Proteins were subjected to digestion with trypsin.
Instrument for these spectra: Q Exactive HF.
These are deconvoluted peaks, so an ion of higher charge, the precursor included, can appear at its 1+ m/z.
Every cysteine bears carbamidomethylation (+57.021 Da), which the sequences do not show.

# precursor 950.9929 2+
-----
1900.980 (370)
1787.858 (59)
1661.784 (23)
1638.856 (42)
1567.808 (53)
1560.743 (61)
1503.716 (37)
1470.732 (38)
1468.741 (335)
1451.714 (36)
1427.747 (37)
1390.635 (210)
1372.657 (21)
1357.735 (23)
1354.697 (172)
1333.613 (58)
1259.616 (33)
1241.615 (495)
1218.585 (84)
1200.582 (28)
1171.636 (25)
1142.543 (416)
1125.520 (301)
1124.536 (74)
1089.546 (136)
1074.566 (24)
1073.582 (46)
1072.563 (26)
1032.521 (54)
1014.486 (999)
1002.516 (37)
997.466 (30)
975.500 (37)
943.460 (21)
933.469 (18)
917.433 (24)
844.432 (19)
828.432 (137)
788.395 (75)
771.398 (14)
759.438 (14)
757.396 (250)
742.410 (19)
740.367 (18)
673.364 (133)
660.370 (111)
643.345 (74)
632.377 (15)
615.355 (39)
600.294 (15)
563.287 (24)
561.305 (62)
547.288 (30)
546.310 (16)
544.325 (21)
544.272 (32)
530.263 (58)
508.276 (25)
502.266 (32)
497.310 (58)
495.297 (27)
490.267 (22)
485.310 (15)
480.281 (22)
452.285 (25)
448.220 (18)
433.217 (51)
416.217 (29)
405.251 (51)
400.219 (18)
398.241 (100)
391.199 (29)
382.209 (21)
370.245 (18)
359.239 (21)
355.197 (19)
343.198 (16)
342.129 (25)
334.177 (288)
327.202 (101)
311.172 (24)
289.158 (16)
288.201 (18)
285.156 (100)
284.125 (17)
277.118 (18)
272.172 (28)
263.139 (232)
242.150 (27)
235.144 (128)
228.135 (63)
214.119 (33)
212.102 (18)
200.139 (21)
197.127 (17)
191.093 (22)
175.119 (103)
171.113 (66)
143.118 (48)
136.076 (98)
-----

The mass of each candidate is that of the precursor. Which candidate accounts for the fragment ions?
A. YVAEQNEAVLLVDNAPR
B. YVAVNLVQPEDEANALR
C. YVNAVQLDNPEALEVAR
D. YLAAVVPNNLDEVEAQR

B - YVAVNLVQPEDEANALR.

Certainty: 99%
Identified fragments: 136.076 [immonium Y], 143.118 [int VA-CO], 171.113 [int VA], 175.119 [y1], 200.139 [int NL-CO], 214.119 [int VN], 228.135 [int NL], 235.144 [a2], 263.139 [b2], 285.156 [int AVN], 288.201 [y2], 327.202 [int VNL], 334.177 [b3], 342.129 [int PED], 359.239 [y3], 398.241 [int AVNL], 530.263 [b5-NH3], 544.325 [y5], 547.288 [b5], 632.377 [a6], 643.345 [b6-NH3], 660.370 [b6], 673.364 [y6], 742.410 [b7-NH3], 759.438 [b7], 788.395 [y7], 917.433 [y8], 997.466 [y9-NH3], 1014.486 [y9], 1124.536 [y10-H2O], 1125.520 [y10-NH3], 1142.543 [y10], 1241.615 [y11], 1354.697 [y12], 1451.714 [y13-NH3], 1468.741 [y13], 1567.808 [y14], 1638.856 [y15], 1900.980 [prec]